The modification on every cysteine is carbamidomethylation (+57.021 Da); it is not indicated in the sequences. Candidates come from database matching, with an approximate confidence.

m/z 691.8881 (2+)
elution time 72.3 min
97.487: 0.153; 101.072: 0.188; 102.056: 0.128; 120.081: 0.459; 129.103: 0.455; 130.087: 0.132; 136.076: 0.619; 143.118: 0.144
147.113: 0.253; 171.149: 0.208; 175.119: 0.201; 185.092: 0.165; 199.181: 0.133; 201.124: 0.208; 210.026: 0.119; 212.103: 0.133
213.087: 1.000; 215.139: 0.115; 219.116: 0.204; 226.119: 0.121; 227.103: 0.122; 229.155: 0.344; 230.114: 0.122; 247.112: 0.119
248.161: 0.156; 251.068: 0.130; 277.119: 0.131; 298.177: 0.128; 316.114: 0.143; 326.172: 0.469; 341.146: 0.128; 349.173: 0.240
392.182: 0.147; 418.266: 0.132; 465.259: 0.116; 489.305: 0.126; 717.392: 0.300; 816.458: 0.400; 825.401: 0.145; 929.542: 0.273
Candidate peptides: {"GAPDILVNNAGITK": "99%"}
Formula: C60H103N17O20 | Monoisotopic mass: 1381.7565 Da | Share of listed intensity explained: 35% | Bond coverage: 9 of 13 | Precursor neutral mass: 1381.762 Da | Termini: one end was not made by the enzyme
Assignments:
- 101.072: a2
- 129.103: y1-H2O
- 130.087: y1-NH3
- 147.113: y1
- 226.119: b3
- 248.161: y2
- 326.172: int. PDI
- 341.146: b4
- 418.266: y4
- 489.305: y5
- 717.392: y7
- 816.458: y8
- 929.542: y9

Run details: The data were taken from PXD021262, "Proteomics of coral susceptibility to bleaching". Conditions of this sample: organism: Montipora capitata; material: coral tissue and skeletal matrix. Protease for the digest: trypsin. These are HCD spectra acquired on Q Exactive.